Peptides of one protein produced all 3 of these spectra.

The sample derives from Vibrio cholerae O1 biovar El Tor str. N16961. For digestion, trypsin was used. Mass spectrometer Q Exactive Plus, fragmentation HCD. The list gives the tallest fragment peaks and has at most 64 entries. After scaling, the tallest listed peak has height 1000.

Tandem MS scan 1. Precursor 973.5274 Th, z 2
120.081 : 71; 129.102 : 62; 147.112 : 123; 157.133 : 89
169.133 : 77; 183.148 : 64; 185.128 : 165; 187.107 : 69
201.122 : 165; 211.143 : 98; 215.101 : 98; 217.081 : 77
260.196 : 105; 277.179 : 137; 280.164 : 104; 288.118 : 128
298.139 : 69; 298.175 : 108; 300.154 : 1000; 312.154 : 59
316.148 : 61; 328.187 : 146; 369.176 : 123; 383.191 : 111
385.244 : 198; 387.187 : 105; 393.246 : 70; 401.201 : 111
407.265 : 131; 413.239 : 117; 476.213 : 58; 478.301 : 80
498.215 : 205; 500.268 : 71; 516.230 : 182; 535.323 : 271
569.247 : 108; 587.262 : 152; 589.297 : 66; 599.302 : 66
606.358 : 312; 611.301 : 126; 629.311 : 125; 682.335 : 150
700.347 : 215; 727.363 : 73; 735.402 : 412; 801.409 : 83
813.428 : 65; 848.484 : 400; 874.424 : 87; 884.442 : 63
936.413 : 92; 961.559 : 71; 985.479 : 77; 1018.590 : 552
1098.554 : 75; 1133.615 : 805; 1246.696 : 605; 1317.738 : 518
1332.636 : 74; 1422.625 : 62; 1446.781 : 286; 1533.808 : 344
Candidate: LADLSEALDGLIEAGAFIK [confident, 99%]
Ion assignments:
  120.08 imm. F
  129.10 y1-H2O
  147.11 y1
  157.13 a2
  185.13 b2
  201.12 LS internal
  217.08 SE internal
  260.20 y2
  288.12 SEA internal
  298.14 DLS-H2O internal
  300.15 b3
  316.15 DLS internal
  385.24 a4
  387.19 ADLS internal
  401.20 LSEA internal
  407.27 y3
  413.24 b4
  478.30 y4
  500.27 b5
  535.32 y5
  606.36 y6
  611.30 b6-H2O
  629.31 b6
  682.34 b7-H2O
  700.35 b7
  735.40 y7
  813.43 b8
  848.48 y8
  961.56 y9
  985.48 b10
  1018.59 y10
  1098.55 b11
  1133.62 y11
  1246.70 y12
  1317.74 y13
  1446.78 y14
  1533.81 y15

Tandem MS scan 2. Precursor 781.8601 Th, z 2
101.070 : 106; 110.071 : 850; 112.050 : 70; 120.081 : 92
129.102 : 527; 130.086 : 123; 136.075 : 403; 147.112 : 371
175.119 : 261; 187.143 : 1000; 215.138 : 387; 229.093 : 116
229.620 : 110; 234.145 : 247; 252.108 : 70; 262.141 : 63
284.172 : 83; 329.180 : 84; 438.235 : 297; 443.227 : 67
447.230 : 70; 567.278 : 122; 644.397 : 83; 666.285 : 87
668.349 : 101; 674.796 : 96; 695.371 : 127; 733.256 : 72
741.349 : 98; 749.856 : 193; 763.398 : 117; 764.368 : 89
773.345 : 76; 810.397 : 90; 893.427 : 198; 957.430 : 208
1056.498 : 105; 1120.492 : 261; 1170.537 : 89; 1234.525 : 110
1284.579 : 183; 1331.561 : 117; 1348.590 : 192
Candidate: TLNNYM(ox)DKEGFSK [confident, 99%]
Ion assignments:
  120.08 imm. F
  129.10 y1-H2O
  130.09 y1-NH3
  136.08 imm. Y
  147.11 y1
  187.14 a2
  215.14 b2
  229.09 NN internal
  234.15 y2
  329.18 b3
  438.24 y4
  443.23 b4
  567.28 y5
  666.29 y11-NH3(2+)
  674.80 y11(2+)
  695.37 y6
  749.86 parent-CH4SO(2+)
  773.35 parent-NH3(2+)
  810.40 y7
  957.43 y8
  1056.50 y9-CH4SO
  1120.49 y9
  1170.54 y10-CH4SO
  1234.53 y10
  1284.58 y11-CH4SO
  1331.56 y11-NH3
  1348.59 y11

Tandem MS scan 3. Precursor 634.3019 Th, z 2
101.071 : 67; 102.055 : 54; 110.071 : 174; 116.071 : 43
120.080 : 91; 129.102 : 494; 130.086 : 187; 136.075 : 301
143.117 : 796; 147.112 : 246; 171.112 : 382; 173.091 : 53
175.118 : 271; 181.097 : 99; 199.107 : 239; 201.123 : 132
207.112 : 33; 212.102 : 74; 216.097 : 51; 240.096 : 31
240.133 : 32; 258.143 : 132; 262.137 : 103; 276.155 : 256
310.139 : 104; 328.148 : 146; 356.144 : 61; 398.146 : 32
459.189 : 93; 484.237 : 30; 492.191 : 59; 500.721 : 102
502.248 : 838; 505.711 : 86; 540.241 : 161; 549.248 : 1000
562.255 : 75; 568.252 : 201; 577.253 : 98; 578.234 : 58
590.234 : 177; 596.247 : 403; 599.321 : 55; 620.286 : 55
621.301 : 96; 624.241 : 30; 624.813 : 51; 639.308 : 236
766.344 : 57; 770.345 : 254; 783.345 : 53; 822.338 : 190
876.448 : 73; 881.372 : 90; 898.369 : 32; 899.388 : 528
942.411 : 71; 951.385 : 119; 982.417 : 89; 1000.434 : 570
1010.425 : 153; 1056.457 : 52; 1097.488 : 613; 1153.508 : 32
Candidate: GIPTEMHPEEK [confident, 99%]
Ion assignments:
  102.06 imm. E
  110.07 imm. H
  129.10 y1-H2O
  130.09 y1-NH3
  143.12 a2
  147.11 y1
  171.11 b2
  181.10 PT-H2O internal
  199.11 PT internal
  258.14 y2-H2O
  276.16 y2
  310.14 PTE-H2O internal
  328.15 PTE internal
  356.14 PEE internal
  398.15 EMH internal
  459.19 PTEM internal
  484.24 y4-H2O
  500.72 y8(2+)
  502.25 y4
  540.24 y9-H2O(2+)
  549.25 y9(2+)
  596.25 PTEMH internal
  621.30 y5-H2O
  639.31 y5
  766.34 b7
  770.35 y6
  881.37 y7-H2O
  899.39 y7
  982.42 y8-H2O
  1000.43 y8
  1097.49 y9

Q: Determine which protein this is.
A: DNA gyrase subunit B (gyrB, Q9KVX3).

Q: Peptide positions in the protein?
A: GIPTEMHPEEK (77-87), TLNNYMDKEGFSK (293-305), LADLSEALDGLIEAGAFIK (691-709).

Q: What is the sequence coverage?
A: 43 of 805 residues (5%).